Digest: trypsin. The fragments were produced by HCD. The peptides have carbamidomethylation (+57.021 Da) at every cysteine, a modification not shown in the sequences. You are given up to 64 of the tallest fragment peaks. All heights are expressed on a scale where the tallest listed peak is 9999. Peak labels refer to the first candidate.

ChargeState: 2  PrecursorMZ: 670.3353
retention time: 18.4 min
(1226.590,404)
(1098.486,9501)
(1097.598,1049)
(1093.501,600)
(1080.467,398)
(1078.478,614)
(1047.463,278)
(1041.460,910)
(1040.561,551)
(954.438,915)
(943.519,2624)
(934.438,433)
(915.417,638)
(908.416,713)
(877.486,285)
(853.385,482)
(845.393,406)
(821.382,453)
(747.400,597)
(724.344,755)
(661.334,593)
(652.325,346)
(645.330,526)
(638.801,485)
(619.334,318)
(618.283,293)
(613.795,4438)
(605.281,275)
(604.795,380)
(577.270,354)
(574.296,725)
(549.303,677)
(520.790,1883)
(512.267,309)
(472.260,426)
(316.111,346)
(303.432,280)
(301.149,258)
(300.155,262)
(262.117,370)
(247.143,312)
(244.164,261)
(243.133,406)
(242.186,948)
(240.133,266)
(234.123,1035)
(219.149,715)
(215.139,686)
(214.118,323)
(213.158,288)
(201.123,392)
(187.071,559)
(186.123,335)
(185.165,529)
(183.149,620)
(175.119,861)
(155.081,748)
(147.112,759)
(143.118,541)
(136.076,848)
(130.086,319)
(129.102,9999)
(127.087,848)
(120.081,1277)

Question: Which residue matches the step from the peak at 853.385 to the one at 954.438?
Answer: The distance between the peaks is 101.053, which fits the residue mass of threonine (T), 101.048.

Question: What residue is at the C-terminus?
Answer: R, that is, arginine.

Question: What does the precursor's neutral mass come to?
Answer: Taking the proton mass 1.00728 off the m/z and then multiplying by 2 gives 1338.656 Da.

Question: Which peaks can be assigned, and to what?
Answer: 120.081 immonium F, 175.119 y1, 242.186 b2, 300.155 b6-NH3^2+, 577.270 y4, 604.795 y10-H2O^2+, 605.281 y10-NH3^2+, 613.795 y10^2+, 661.334 precursor-H2O^2+, 724.344 y5, 853.385 y6, 954.438 y7, 1041.460 y8, 1080.467 y9-H2O, 1098.486 y9, 1226.590 y10

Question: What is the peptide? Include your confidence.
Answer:
* IKGSTEFCIER (prob. 99%)

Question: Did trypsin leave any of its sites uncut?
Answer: 1 missed: after K2.

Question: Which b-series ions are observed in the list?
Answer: b2.

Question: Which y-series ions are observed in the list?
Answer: y1, y4, y5, y6, y7, y8, y9 and y10.